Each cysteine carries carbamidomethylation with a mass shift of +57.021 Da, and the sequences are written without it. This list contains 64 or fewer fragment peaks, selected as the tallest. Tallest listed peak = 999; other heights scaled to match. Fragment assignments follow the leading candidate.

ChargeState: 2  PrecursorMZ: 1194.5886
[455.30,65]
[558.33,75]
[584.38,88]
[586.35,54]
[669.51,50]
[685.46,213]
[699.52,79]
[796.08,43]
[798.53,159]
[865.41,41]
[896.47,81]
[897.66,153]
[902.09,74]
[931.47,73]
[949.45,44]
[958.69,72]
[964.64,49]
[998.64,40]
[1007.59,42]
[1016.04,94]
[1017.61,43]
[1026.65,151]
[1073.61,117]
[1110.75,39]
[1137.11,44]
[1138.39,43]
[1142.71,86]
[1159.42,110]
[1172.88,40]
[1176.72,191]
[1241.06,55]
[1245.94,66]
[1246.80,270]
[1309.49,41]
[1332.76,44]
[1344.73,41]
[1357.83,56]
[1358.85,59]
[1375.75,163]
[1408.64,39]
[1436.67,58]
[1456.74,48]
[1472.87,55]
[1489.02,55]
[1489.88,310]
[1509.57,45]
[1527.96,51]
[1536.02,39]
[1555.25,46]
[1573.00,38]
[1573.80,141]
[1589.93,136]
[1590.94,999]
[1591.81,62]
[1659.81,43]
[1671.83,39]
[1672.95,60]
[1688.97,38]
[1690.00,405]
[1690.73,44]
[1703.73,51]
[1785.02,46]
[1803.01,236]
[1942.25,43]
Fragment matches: y4 584.38, y5 685.46, y7 897.66, y8 1026.65, y10 1246.80, y11 1375.75, y12 1489.88, y13 1590.94, y13++ 796.08, y14 1690.00, y15 1803.01, y15++ 902.09, y16++ 958.69, y17++ 1016.04, y18++ 1073.61, y19++ 1138.39, b5 586.35, b6 699.52, b10 1142.71, y11-H2O 1357.83, y11-NH3 1358.85, y12-NH3 1472.87, y14-NH3 1672.95, y15-H2O 1785.02, b4-H2O 455.30, b12-H2O 1344.73, a5 558.33, y6 or b7 798.53, b14-NH3 or y13-NH3 1573.80, y13 isotope 1591.81
First choice: IEDDILVTNEGYEVLTHYEK(+8.01)
Conf.: 99%
Modifications: a heavy SILAC label on K20
Formula: C100[13C]6H162N22[15N]2O38
Mass error: +0.1 ppm
Matched intensity: 70%
From protein: Uncharacterized peptidase SAV1708 (SAV1708, Q99TF5)
Position in protein: 332-351
Organism: Staphylococcus aureus

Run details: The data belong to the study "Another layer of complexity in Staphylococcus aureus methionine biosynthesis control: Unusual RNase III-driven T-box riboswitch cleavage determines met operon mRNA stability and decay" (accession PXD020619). Source organism: Staphylococcus aureus subsp. aureus str. Newman. Experimental condition: strain: Newman; material: cells; medium: chemically defined medium without methionine; treatment: methionine addition after methionine deprivation; dose: 10 mM methionine. Cleaved with trypsin. Low-resolution MS/MS; allow 0.5 m/z on fragment masses.